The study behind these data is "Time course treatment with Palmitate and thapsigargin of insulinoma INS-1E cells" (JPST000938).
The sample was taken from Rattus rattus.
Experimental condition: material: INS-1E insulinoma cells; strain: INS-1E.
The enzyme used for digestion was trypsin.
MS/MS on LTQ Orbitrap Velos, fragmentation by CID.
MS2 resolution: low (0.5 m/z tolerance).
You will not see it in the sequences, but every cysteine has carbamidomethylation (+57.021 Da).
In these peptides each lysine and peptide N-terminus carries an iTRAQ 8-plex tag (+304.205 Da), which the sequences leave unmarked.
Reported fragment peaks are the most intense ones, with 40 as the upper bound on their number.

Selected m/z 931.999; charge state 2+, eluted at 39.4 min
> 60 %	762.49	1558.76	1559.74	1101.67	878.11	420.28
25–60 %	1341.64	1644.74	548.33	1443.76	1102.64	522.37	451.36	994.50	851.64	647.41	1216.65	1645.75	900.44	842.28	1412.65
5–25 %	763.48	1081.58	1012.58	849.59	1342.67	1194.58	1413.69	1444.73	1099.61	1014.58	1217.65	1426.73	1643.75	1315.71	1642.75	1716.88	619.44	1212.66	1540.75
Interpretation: DQVDSYSLEAK
Match probability: 0.99
Intensity explained: 67%
Bond coverage: 10 of 10
Observed mass: 1861.983 Da
Ions assigned: y1 = 451.36; y2 = 522.37; y5 = 851.64; y6 = 1014.58; y7 = 1101.67; y8 = 1216.65; y9 = 1315.71; y10 = 1443.76; b1 = 420.28; b2 = 548.33; b3 = 647.41; b4 = 762.49; b5 = 849.59; b6 = 1012.58; b7 = 1099.61; b8 = 1212.66; b9 = 1341.64; b10 = 1412.65; y10-NH3 = 1426.73; b6-H2O = 994.50; b7-H2O = 1081.58; b8-H2O = 1194.58; a3 = 619.44; b4 iso1 = 763.48; y7 iso1 = 1102.64; y8 iso1 = 1217.65; b9 iso1 = 1342.67; b10 iso1 = 1413.69; y10 iso1 = 1444.73